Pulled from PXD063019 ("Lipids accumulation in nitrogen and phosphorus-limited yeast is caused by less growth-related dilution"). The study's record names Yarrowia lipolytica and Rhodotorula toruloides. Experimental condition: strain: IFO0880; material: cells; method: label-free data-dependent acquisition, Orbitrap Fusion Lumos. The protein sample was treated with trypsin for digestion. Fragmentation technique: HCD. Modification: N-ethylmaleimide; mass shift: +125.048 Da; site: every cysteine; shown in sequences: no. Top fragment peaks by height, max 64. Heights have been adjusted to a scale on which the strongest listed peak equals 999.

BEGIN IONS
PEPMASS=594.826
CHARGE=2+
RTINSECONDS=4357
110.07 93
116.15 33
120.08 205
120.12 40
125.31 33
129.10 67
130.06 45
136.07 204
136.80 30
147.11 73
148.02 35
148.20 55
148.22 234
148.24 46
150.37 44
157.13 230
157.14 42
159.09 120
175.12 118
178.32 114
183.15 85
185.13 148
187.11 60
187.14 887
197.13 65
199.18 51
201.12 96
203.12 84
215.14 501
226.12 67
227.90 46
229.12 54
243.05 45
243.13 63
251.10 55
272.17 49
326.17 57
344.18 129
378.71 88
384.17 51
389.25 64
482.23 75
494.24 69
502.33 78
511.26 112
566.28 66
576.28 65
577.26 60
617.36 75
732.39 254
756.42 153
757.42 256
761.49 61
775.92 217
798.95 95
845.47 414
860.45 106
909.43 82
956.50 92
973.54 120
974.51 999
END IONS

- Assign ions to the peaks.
  175.12 -> y1, 187.14 -> a2, 197.13 -> b2-18, 201.12 -> internal-LD-28, 215.14 -> b2, 229.12 -> internal-LD, 243.13 -> internal-LE, 326.17 -> b3-18, 344.18 -> b3, 389.25 -> y3, 502.33 -> y4, 617.36 -> y5, 732.39 -> y6, 845.47 -> y7, 956.50 -> y8-18, 974.51 -> y8

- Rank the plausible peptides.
  * TLELDDLTLR 0.99

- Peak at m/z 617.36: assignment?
  That's y5 at m/z 617.36, in other words the last 5 residues (DLTLR), charge 1+.

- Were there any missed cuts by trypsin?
  Missed sites: 0.

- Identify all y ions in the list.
  y1, y3, y4, y5, y6, y7 and y8.

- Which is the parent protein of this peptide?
  RHTO0S22e01134g1_1 (RHTO0S_22e01134g, A0A061BGC2, Rhodotorula toruloides), residues 1669 to 1678 (other genes whose proteins hold it: 1).